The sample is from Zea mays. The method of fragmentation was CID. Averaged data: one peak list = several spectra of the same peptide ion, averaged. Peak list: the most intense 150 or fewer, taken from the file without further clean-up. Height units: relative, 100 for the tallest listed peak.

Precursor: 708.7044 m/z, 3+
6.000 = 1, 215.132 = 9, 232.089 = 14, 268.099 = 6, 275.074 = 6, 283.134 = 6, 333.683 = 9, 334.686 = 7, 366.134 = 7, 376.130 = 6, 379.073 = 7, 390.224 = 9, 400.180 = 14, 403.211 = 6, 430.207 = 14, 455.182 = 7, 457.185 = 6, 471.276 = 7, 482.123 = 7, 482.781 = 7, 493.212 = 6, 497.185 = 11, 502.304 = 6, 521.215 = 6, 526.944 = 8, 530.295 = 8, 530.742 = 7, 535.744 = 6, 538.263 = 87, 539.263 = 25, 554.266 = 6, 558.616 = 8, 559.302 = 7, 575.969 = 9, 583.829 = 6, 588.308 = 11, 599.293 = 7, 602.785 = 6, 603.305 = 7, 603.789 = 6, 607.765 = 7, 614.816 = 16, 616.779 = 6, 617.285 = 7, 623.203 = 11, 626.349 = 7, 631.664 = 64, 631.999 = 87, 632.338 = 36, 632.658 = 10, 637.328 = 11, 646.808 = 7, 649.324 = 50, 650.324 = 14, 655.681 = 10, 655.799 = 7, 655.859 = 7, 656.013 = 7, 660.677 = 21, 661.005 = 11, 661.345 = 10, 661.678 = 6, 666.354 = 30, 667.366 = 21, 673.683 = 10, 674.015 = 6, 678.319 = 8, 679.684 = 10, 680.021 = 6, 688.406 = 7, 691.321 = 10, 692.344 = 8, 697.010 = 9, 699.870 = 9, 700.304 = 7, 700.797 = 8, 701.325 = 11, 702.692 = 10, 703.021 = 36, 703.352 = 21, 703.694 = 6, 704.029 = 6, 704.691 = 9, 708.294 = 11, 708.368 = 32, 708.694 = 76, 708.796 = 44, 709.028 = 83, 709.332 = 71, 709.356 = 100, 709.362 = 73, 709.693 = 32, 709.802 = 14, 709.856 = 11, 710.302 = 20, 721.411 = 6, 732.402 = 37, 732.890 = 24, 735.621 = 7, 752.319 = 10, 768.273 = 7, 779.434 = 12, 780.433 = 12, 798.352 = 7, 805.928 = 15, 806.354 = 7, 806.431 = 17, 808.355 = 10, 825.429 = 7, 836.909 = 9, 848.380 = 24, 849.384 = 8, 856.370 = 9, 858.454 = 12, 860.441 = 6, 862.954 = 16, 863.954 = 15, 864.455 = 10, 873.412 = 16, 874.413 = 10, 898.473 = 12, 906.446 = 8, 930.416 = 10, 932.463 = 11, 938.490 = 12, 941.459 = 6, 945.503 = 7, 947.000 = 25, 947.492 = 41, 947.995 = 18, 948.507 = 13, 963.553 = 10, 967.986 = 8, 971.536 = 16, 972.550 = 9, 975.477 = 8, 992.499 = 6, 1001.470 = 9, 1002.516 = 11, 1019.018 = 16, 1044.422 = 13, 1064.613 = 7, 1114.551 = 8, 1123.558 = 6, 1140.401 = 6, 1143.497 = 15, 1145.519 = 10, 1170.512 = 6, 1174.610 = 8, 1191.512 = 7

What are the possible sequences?
SGSPANFHVYTALLKPHER (prob. 99%)

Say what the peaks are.
538.263: y4
666.354: y5
333.683: y5^2
779.434: y6
390.224: y6^2
963.553: y8
1064.613: y9
732.402: y12^2
805.928: y13^2
862.954: y14^2
898.473: y15^2
947.000: y16^2
631.664: y16^3
660.677: y17^3
1019.018: y18^2
679.684: y18^3
232.089: b3
400.180: b5
798.352: b8
530.742: b10^2
616.779: b12^2
975.477: b18^2
649.324: y5-NH3
938.490: y16-NH3^2
497.185: b6-NH3
1143.497: b11-H2O
607.765: b12-H2O^2
702.692: precursor-H2O^3
703.021: precursor-NH3^3
708.694: precursor^3
283.134: PAN internal
430.207: PANF internal
539.263: y4 isotope
617.285: b12^2 isotope
631.999: y16^3 isotope
632.338: y16^3 2nd isotope
650.324: y5-NH3 isotope
661.005: y17^3 isotope
661.345: y17^3 2nd isotope
661.678: y17^3 3rd isotope
667.366: y5 isotope
680.021: y18^3 isotope
703.352: precursor-NH3^3 isotope
703.694: precursor-NH3^3 2nd isotope
704.029: precursor-NH3^3 3rd isotope
709.028: precursor^3 isotope
709.356: precursor^3 2nd isotope
709.362: precursor^3 2nd isotope
709.693: precursor^3 3rd isotope
780.433: y6 isotope
806.431: y13^2 isotope
947.492: y16^2 isotope
947.995: y16^2 2nd isotope
948.507: y16^2 3rd isotope